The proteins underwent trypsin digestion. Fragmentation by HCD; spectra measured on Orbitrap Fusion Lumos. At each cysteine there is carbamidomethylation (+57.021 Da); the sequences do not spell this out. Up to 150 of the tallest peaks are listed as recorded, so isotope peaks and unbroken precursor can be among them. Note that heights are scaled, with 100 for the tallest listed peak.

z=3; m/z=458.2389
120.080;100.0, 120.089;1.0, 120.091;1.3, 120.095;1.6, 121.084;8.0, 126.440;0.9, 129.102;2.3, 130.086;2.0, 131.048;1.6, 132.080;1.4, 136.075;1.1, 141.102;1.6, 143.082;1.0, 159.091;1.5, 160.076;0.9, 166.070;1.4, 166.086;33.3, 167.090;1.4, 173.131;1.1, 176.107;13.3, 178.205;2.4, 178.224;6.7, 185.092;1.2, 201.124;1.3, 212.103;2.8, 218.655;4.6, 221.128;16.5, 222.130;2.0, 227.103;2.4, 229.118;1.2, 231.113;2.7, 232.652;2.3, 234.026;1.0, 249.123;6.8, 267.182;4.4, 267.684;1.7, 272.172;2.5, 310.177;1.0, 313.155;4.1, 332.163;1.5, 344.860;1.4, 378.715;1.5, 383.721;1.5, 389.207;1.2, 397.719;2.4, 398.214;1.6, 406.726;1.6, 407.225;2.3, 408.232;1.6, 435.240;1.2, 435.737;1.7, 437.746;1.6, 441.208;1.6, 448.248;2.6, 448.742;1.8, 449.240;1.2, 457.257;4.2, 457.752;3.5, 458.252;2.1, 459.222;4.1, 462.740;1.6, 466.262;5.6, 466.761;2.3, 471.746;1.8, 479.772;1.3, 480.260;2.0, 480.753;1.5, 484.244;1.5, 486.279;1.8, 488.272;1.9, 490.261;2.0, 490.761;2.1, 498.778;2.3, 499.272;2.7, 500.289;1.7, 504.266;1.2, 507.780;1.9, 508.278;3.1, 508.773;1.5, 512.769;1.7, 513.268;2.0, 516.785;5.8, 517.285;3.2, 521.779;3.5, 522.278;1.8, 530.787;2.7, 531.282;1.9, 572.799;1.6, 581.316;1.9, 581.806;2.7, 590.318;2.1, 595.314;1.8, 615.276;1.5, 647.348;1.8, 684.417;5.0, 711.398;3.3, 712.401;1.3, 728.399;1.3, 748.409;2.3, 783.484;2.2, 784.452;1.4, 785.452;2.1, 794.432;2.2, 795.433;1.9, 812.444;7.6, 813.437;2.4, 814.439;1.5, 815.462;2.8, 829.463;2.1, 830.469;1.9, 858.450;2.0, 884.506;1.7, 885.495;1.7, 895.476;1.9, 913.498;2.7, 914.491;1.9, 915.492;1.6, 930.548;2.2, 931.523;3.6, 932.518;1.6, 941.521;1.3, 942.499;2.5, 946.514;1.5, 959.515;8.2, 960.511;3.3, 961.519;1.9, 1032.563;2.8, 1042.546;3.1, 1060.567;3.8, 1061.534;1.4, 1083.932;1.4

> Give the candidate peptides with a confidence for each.
* FTTK(+114.04)RPNTFF (0.90)

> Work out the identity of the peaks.
120.080 (Imm-F), 166.086 (y1), 167.090 (y1 13C), 212.103 (internal PN), 221.128 (a2), 222.130 (a2 13C), 231.113 (b2-H2O), 249.123 (b2), 313.155 (y2), 332.163 (b3-H2O), 471.746 (b7-NH3++), 480.260 (b7++), 521.779 (b8-H2O++), 522.278 (b8-H2O++ 13C), 530.787 (b8++), 595.314 (b9-H2O++), 748.409 (b5), 942.499 (b7-NH3), 959.515 (b7), 960.511 (b7 13C), 961.519 (b7 13C2), 1032.563 (a8), 1042.546 (b8-H2O), 1060.567 (b8)

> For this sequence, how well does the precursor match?
The expected m/z is 458.2385, making the error +1.0 ppm.

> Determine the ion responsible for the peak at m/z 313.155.
The signal at m/z 313.155 is annotated y2: the last 2 residues (FF), charge 1+.

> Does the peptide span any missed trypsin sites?
None present.